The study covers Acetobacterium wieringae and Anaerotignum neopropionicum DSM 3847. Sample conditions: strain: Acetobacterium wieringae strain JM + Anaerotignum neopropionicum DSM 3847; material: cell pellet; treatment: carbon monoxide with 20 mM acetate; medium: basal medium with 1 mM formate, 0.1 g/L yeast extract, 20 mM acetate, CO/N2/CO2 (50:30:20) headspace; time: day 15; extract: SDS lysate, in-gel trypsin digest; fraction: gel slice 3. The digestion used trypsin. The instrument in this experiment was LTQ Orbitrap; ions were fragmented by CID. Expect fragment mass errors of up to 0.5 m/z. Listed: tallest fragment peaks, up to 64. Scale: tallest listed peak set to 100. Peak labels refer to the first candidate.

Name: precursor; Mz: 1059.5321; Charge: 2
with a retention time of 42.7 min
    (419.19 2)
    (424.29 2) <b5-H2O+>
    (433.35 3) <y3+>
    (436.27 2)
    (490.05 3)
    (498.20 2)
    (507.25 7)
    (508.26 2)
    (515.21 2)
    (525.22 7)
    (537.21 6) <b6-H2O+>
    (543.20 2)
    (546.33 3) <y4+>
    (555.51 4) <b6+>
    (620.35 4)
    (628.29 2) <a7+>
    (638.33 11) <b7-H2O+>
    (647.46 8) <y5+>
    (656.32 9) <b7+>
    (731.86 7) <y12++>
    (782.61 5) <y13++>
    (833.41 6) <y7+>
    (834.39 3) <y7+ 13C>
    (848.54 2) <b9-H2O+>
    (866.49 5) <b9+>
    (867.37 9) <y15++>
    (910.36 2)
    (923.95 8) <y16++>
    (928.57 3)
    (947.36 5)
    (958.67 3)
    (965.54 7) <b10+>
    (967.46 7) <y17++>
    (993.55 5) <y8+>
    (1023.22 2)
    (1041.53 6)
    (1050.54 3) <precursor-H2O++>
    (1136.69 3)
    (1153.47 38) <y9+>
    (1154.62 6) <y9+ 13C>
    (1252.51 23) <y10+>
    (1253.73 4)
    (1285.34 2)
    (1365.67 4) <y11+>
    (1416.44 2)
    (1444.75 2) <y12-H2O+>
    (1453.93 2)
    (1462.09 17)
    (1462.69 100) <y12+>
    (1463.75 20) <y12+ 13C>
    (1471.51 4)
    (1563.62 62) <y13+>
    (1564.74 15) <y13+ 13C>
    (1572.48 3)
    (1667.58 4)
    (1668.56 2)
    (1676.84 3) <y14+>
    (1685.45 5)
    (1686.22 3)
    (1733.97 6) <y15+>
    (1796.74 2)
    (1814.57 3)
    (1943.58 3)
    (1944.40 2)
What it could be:
#1 ALSLGITPIVC(+57.02)C(+57.02)GETLEER | 0.99
Mods: carbamidomethylation on C11 and carbamidomethylation on C12 | Theoretical neutral mass: 2117.0497 Da | Intensity explained: 78% | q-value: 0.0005